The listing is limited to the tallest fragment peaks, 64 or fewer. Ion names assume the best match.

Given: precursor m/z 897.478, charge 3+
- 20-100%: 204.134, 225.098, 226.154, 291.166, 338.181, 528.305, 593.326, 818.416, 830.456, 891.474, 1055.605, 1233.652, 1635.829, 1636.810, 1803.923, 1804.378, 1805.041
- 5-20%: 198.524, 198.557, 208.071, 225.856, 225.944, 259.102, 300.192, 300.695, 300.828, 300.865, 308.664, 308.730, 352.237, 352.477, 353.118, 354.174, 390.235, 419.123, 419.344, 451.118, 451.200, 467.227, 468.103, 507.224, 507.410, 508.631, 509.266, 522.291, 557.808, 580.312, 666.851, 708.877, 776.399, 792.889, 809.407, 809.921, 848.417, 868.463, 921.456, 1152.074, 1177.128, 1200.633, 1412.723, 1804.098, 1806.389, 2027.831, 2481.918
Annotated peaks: y2 +GK 204.13 | y3 +S 291.17 | y4 +V 390.24 | y8 830.46 | y10 +PK 1055.61 | y10 2+ 528.31 | y22 2+ 1177.13 | y23 2+ +I 1233.65 | y24 3+ +H 868.46 | b2 +SH 225.10 | b3 +I 338.18 | b4 +E 467.23 | b5 +I 580.31 | b9 2+ 522.29 | b10 2+ +A 557.81 | b11 2+ +A 593.33 | b12 2+ +F 666.85 | b15 +TSD 1635.83 | b15 2+ 818.42 | b22 2+ 1200.63 | b13-NH3 2+ 708.88 | b15-H2O 2+ 809.41 | parent-H2O 3+ 891.47 | int(PK) 226.15
Rank 1: SHIEIIRGHAAFTSDPKPTIEVSGK 0.99
Calculated mass: 2689.4188 Da | Intensity explained: 57% | Bonds covered: 14 of 24 | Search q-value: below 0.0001 | Protein: Glutathione reductase, mitochondrial (GSR, P00390) | Observed mass: 2689.412 Da | Residues the ladder does not order: I6-H9, T13-D15, P16-K17, P18-E21, G24-K25

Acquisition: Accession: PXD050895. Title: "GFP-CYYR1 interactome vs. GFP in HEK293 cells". Organism: Homo sapiens. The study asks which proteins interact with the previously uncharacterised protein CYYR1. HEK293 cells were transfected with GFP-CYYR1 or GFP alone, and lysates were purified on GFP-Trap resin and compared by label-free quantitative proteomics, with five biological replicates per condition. Protease for the digest: trypsin. For these measurements the instrument was Q Exactive HF-X and fragmentation was done by HCD.